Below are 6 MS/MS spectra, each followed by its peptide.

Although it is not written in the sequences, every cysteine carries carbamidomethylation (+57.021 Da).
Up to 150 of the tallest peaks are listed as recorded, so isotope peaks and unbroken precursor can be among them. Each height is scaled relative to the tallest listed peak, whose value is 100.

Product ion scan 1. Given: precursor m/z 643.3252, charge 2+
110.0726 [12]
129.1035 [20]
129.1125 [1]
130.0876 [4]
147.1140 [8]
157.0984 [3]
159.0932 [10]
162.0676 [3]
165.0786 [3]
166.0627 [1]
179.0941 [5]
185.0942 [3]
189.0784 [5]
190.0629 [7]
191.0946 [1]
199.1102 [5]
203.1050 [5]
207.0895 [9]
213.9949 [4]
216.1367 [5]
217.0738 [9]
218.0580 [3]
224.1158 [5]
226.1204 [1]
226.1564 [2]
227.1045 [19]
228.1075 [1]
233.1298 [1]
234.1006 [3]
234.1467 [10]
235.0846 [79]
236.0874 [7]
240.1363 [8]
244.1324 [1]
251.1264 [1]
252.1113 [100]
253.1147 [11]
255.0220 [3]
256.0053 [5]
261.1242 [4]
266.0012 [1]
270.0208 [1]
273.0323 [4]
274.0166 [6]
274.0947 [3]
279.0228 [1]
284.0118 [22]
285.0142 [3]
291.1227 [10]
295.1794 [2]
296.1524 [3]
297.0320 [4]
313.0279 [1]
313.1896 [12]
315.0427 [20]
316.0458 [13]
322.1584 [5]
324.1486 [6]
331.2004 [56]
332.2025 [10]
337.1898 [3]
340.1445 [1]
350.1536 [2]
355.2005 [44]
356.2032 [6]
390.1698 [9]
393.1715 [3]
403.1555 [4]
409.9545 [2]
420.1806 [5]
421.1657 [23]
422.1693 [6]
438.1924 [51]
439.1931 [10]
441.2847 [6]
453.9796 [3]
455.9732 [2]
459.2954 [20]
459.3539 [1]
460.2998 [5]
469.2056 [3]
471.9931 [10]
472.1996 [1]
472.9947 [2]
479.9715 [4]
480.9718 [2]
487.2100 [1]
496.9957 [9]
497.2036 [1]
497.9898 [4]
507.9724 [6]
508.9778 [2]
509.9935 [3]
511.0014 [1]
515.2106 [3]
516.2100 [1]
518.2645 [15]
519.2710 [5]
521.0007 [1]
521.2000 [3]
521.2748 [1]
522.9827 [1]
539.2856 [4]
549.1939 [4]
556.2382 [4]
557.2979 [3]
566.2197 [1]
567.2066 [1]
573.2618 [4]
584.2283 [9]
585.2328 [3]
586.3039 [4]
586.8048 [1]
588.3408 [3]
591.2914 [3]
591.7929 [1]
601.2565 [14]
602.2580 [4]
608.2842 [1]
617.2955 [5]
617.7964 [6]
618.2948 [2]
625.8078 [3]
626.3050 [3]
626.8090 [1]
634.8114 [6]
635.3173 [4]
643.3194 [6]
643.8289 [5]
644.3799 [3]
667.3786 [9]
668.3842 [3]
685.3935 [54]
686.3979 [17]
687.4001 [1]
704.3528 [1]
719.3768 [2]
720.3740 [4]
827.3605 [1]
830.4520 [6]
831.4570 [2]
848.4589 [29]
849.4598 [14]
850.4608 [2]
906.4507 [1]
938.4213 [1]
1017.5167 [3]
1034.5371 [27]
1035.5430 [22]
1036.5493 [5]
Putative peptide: NHWYPEKPSK (99%)
Modified residues: none
Elemental formula: C60H84N16O16
Measured neutral mass: 1284.636 Da
Marked peaks:
- y1, 147.1140
- y2, 234.1467
- y3, 331.2004
- y4, 459.2954
- y5, 588.3408
- y6, 685.3935
- y7, 848.4589
- y8, 1034.5371
- y9++, 586.3039
- b2, 252.1113
- b3, 438.1924
- b4, 601.2565
- b6, 827.3605
- y1-H2O, 129.1035
- y1-NH3, 130.0876
- y2-H2O, 216.1367
- y3-H2O, 313.1896
- y4-H2O, 441.2847
- y6-H2O, 667.3786
- y7-H2O, 830.4520
- y8-NH3, 1017.5167
- b2-H2O, 234.1006
- b2-NH3, 235.0846
- b3-H2O, 420.1806
- b3-NH3, 421.1657
- b4-NH3, 584.2283
- b7-NH3, 938.4213
- a2, 224.1158
- a4, 573.2618
- p-NH3++, 634.8114
- int. PS-CO, 157.0984
- int. PS, 185.0942
- int. PE-CO, 199.1102
- int. KP, 226.1564
- int. PE, 227.1045
- int. YP-CO, 233.1298
- int. YP, 261.1242
- int. HW-CO, 296.1524
- int. WY-CO, 322.1584
- int. HW, 324.1486
- int. PEK-H2O, 337.1898
- int. WY, 350.1536
- int. PEK, 355.2005
- int. YPE, 390.1698
- int. HWY, 487.2100
- int. YPEK, 518.2645
- int. PEKPS, 539.2856
- immonium H, 110.0726
- immonium W, 159.0932
- int. PE 13C, 228.1075
- b2-NH3 13C, 236.0874
- b2 13C, 253.1147
- y3 13C, 332.2025
- int. PEK 13C, 356.2032
- b3-NH3 13C, 422.1693
- b3 13C, 439.1931
- y4 13C, 460.2998
- int. YPEK 13C, 519.2710
- b4-NH3 13C, 585.2328
- y9++ 13C, 586.8048
- b4 13C, 602.2580
- p-NH3++ 13C, 635.3173
- y6-H2O 13C, 668.3842
- y6 13C, 686.3979
- y6 13C2, 687.4001
- y7-H2O 13C, 831.4570
- y7 13C, 849.4598
- y7 13C2, 850.4608
- y8 13C, 1035.5430
- y8 13C2, 1036.5493

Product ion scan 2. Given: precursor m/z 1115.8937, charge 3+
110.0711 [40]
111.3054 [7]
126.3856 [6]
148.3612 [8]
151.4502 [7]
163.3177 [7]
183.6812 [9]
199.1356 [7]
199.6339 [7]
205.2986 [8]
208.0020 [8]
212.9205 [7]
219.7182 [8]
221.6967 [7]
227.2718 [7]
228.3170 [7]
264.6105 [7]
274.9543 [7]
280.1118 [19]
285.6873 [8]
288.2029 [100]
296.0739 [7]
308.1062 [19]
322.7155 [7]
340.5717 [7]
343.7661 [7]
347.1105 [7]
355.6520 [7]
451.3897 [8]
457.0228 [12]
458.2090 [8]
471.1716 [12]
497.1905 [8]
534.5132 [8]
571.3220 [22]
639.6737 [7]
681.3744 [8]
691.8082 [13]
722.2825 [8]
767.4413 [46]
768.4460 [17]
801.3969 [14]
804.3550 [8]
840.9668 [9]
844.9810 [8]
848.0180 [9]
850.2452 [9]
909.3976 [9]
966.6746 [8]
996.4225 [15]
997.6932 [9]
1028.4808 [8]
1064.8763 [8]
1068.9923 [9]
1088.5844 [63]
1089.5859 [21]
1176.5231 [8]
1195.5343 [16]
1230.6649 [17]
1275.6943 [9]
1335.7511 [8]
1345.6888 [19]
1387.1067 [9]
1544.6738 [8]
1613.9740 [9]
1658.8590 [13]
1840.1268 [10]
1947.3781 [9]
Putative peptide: CFYLSHTSPTPGVGALGAALDAAPSHPVPADLR (90%)
Modified residues: only the fixed ones
Elemental formula: C149H229N41O45S
Measured neutral mass: 3344.659 Da
Marked peaks:
- y2, 288.2029
- y5, 571.3220
- y7, 767.4413
- y10, 1088.5844
- y12, 1230.6649
- y13, 1345.6888
- b2, 308.1062
- b3, 471.1716
- b7, 909.3976
- b8, 996.4225
- b10-H2O, 1176.5231
- a2, 280.1118
- immonium H, 110.0711
- y7 13C, 768.4460
- y10 13C, 1089.5859

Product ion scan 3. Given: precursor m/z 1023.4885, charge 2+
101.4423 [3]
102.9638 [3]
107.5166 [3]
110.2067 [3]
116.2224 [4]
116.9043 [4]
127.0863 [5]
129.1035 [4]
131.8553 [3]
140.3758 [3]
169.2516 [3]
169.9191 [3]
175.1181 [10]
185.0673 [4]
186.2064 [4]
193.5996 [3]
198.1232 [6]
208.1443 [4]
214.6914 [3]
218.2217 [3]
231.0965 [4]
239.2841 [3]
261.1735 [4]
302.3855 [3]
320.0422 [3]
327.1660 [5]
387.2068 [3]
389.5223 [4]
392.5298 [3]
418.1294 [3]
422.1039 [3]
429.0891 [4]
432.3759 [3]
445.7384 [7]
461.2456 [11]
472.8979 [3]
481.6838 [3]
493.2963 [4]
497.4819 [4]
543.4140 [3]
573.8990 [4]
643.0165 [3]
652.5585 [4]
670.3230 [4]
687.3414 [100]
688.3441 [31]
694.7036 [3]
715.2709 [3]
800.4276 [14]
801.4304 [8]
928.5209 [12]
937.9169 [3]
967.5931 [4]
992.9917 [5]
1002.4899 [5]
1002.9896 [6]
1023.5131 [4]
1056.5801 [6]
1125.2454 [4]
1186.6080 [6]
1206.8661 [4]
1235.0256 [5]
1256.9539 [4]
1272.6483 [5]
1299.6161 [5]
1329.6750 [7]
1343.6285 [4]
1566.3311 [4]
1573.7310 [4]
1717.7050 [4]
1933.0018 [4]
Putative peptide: [Carbamyl]-KATEDEGSEQKIPEATNR (99%)
Modified residues: carbamylation on the N-terminus
Elemental formula: C82H136N26O35
Measured neutral mass: 2044.962 Da
Marked peaks:
- y1, 175.1181
- y4, 461.2456
- y6, 687.3414
- y7, 800.4276
- y8, 928.5209
- y9, 1056.5801
- y11, 1272.6483
- y12, 1329.6750
- y14, 1573.7310
- b3-NH3, 327.1660
- int. TE, 231.0965
- y6 13C, 688.3441
- y7 13C, 801.4304

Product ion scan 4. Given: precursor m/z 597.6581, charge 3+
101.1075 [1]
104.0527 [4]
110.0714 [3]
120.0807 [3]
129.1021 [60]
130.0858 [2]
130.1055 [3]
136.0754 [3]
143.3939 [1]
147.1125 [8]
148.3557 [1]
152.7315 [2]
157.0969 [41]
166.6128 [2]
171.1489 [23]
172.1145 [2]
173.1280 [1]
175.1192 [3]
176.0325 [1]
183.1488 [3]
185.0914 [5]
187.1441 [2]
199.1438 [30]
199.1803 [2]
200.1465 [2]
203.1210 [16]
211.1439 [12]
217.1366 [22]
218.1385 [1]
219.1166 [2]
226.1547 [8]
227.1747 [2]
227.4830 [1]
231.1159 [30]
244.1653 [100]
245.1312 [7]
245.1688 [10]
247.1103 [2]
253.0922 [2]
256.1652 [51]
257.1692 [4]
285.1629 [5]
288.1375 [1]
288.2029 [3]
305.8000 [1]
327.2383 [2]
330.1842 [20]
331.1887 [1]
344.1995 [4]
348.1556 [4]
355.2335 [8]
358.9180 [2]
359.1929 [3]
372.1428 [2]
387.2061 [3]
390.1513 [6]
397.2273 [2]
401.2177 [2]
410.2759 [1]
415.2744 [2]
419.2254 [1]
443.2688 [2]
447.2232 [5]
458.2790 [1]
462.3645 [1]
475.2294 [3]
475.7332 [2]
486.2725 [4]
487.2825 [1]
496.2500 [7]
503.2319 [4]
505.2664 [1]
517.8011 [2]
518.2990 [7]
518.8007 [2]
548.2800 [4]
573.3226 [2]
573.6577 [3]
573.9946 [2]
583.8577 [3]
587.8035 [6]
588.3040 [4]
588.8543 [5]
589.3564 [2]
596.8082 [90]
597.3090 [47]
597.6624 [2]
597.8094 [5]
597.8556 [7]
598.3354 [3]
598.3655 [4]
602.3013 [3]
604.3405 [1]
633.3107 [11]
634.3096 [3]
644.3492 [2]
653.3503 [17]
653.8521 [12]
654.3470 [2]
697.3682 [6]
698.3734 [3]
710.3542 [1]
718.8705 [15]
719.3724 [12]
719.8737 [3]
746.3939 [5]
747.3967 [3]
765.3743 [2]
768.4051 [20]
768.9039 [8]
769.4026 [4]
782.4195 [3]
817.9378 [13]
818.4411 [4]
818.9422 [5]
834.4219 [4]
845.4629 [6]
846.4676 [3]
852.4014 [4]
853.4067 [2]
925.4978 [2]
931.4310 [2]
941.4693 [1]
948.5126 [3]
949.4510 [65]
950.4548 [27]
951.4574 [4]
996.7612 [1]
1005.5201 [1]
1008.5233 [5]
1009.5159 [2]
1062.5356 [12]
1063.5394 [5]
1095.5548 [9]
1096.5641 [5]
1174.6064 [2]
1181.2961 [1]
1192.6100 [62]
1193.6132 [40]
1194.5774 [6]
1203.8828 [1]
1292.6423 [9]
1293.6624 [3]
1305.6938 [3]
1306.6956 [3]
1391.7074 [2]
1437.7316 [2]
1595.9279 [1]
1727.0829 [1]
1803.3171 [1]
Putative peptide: GVVVMIPSYVLHHDPK (99%)
Modified residues: none
Elemental formula: C83H131N21O21S
Measured neutral mass: 1789.952 Da
Marked peaks:
- y1, 147.1125
- y2, 244.1653
- y3, 359.1929
- y4, 496.2500
- y5, 633.3107
- y6, 746.3939
- y7, 845.4629
- y8, 1008.5233
- y9, 1095.5548
- y9++, 548.2800
- y10, 1192.6100
- y11, 1305.6938
- y11++, 653.3503
- y12++, 718.8705
- y13++, 768.4051
- y14++, 817.9378
- b2, 157.0969
- b3, 256.1652
- b4, 355.2335
- b5, 486.2725
- y1-NH3, 130.0858
- y2-H2O, 226.1547
- y10-H2O, 1174.6064
- y10-H2O++, 587.8035
- y11-H2O++, 644.3492
- y12-NH3++, 710.3542
- a2, 129.1021
- a4, 327.2383
- a5, 458.2790
- p+++, 597.6624
- int. VV-CO, 171.1489
- int. IP-CO, 183.1488
- int. PS, 185.0914
- int. VV, 199.1438
- int. VM-CO, 203.1210
- int. IP, 211.1439
- int. MI-CO, 217.1366
- int. VM, 231.1159
- int. MI, 245.1312
- int. HD, 253.0922
- int. VVM, 330.1842
- int. VMI, 344.1995
- int. PSY, 348.1556
- int. HHD, 390.1513
- int. VVMI, 443.2688
- int. PSYV, 447.2232
- int. LHHD, 503.2319
- int. PSYVLH, 697.3682
- immonium K, 101.1075
- immonium M, 104.0527
- immonium H, 110.0714
- immonium Y, 136.0754
- a2 13C, 130.1055
- int. VV 13C, 200.1465
- int. MI-CO 13C, 218.1385
- y2 13C, 245.1688
- b3 13C, 257.1692
- int. VVM 13C, 331.1887
- y10-H2O++ 13C, 588.3040
- y5 13C, 634.3096
- y11++ 13C, 653.8521
- int. PSYVLH 13C, 698.3734
- y12++ 13C, 719.3724
- y12++ 13C2, 719.8737
- y6 13C, 747.3967
- y13++ 13C, 768.9039
- y13++ 13C2, 769.4026
- y14++ 13C, 818.4411
- y14++ 13C2, 818.9422
- y7 13C, 846.4676
- y9 13C, 1096.5641
- y10 13C, 1193.6132
- y11 13C, 1306.6956

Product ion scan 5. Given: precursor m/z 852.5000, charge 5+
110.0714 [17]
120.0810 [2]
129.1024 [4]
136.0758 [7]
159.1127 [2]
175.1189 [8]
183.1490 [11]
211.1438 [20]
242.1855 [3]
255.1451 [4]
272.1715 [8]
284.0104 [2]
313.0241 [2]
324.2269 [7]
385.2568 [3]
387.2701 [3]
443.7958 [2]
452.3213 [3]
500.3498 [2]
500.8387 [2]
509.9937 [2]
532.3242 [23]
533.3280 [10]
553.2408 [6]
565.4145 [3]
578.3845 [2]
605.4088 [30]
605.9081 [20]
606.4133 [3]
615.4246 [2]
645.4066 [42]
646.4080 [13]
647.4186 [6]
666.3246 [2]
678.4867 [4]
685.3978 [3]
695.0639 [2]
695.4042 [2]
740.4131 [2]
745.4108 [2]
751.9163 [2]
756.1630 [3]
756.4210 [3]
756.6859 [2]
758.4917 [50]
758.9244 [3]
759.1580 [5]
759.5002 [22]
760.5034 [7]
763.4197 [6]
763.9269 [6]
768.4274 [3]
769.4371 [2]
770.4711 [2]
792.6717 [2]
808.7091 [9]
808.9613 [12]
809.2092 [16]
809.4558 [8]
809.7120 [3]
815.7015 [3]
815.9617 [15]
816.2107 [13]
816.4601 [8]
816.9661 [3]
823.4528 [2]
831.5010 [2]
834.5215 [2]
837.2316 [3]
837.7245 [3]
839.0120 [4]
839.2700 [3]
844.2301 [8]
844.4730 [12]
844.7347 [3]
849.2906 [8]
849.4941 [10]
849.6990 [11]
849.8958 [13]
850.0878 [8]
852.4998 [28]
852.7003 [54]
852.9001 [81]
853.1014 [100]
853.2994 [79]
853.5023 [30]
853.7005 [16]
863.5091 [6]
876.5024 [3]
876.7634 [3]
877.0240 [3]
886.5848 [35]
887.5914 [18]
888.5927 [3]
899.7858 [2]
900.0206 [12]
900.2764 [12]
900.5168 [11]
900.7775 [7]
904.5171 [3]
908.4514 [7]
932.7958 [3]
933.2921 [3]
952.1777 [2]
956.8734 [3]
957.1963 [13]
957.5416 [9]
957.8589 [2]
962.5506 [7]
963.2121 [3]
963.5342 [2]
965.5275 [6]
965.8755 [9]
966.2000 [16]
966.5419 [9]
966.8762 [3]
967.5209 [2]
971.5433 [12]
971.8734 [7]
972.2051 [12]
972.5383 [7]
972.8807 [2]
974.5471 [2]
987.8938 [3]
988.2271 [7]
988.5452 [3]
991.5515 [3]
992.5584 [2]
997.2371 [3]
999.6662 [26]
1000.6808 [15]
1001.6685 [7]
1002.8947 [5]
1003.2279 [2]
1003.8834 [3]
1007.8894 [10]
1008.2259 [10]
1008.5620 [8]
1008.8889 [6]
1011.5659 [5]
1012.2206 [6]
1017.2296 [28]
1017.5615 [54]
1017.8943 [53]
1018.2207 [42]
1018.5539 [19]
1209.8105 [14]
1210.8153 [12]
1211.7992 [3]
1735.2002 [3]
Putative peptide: [Acetyl]-MELHILEHRVRVLSVARPGLWLYTHPLIKLLFLPR (90%)
Modified residues: acetylation on the N-terminus
Elemental formula: C202H325N55O44S
Measured neutral mass: 4257.464 Da
Marked peaks:
- y1, 175.1189
- y2, 272.1715
- y3, 385.2568
- y4, 532.3242
- y5, 645.4066
- y6, 758.4917
- y7, 886.5848
- y7++, 443.7958
- y8, 999.6662
- y10, 1209.8105
- y10++, 605.4088
- b4, 553.2408
- b5, 666.3246
- b7, 908.4514
- b16++, 963.5342
- b24+++, 971.5433
- b25+++, 1017.2296
- y2-NH3, 255.1451
- p^5, 852.4998
- int. PL-CO, 183.1490
- int. PL, 211.1438
- int. IK, 242.1855
- int. PLI, 324.2269
- int. PLIK, 452.3213
- int. PLIKLL, 678.4867
- immonium H, 110.0714
- immonium F, 120.0810
- immonium Y, 136.0758
- y4 13C, 533.3280
- y10++ 13C, 605.9081
- y10++ 13C2, 606.4133
- y5 13C, 646.4080
- y6 13C, 759.5002
- y6 13C2, 760.5034
- p^5 13C, 852.7003
- p^5 13C2, 852.9001
- p^5 13C3, 853.1014
- y7 13C, 887.5914
- y7 13C2, 888.5927
- b24+++ 13C, 971.8734
- b24+++ 13C2, 972.2051
- b24+++ 13C3, 972.5383
- b25+++ 13C, 1017.5615
- b25+++ 13C2, 1017.8943
- b25+++ 13C3, 1018.2207
- y10 13C, 1210.8153

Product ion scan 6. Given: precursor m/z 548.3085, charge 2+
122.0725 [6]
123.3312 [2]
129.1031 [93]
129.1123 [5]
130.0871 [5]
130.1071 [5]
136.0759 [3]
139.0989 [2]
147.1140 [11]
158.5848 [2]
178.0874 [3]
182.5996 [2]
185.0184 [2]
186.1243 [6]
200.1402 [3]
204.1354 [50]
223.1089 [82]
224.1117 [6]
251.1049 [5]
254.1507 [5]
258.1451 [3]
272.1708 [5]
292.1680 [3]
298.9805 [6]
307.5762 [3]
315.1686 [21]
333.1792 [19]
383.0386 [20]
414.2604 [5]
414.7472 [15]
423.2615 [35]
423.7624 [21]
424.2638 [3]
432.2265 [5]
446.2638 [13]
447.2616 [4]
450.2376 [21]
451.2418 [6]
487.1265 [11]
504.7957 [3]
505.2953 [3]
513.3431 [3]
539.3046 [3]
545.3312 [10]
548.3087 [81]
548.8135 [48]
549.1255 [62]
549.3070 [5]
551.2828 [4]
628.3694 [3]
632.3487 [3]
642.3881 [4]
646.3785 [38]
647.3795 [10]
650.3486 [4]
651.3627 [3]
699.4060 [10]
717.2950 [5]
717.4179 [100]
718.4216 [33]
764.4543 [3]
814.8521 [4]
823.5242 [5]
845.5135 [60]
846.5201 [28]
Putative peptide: SYKATVIEGK (99%)
Modified residues: none
Elemental formula: C49H82N12O16
Measured neutral mass: 1094.602 Da
Marked peaks:
- y1, 147.1140
- y2, 204.1354
- y3, 333.1792
- y4, 446.2638
- y5, 545.3312
- y6, 646.3785
- y7, 717.4179
- y8, 845.5135
- y8++, 423.2615
- y9++, 504.7957
- b2, 251.1049
- b4, 450.2376
- b5, 551.2828
- b6, 650.3486
- y1-H2O, 129.1031
- y1-NH3, 130.0871
- y2-H2O, 186.1243
- y3-H2O, 315.1686
- y6-H2O, 628.3694
- y7-H2O, 699.4060
- y8-H2O++, 414.2604
- y8-NH3++, 414.7472
- b4-H2O, 432.2265
- b6-H2O, 632.3487
- a2, 223.1089
- p-H2O++, 539.3046
- p++, 548.3087
- int. KA, 200.1402
- int. YK, 292.1680
- immonium Y, 136.0759
- y1-H2O 13C, 130.1071
- a2 13C, 224.1117
- y8++ 13C, 423.7624
- y8++ 13C2, 424.2638
- b4 13C, 451.2418
- y9++ 13C, 505.2953
- p++ 13C, 548.8135
- y6 13C, 647.3795
- y7 13C, 718.4216
- y8 13C, 846.5201

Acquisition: Organism: Homo sapiens. Cleaved with trypsin. Peptides were fragmented with HCD.